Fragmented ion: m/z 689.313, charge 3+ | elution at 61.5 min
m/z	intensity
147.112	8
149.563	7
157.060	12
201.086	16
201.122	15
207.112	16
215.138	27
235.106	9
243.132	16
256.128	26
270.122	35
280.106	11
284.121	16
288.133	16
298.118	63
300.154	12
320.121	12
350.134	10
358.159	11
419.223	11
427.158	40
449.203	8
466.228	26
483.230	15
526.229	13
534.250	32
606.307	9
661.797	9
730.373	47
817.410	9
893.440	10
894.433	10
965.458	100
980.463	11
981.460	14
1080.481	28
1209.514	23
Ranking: {"EWEVAEIEDPFDSDEKK": "very likely"}
Calculated mass: 2064.9164 Da
Source protein: Tricalbin-3 (TCB3, Q03640)
Position in protein: 975-991
Order taken from the database: E1-I7, P10-D12, S13-K16
Fragment annotation:
* 147.112 = y1
* 201.086 = int AE
* 215.138 = int EI-CO
* 243.132 = int EI
* 288.133 = a2
* 298.118 = b2-H2O
* 300.154 = int EVA
* 350.134 = int FDS
* 358.159 = int IED
* 427.158 = b3-H2O
* 483.230 = y8^2
* 526.229 = b4-H2O
* 606.307 = y5
* 965.458 = y8
* 1080.481 = y9
* 1209.514 = y10

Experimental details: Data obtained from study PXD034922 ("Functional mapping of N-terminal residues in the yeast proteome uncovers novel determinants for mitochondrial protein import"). The sample was sourced from Saccharomyces cerevisiae. IgG affinity purification of protein A-tagged NAT subunits with ribosomes; overnight trypsin digestion; nanoLC C18 50 cm column, 98 min gradient; Q Exactive Plus, positive mode, Top20 data-dependent HCD. Sample details: strain: BY4741; material: cells; genotype: MAK3-protein A tagged; treatment: bait Mak3p (NatC); extract: IgG affinity purification of translating ribosomes (sel-TRAP). Proteolytic enzyme: trypsin. Dissociation method: HCD.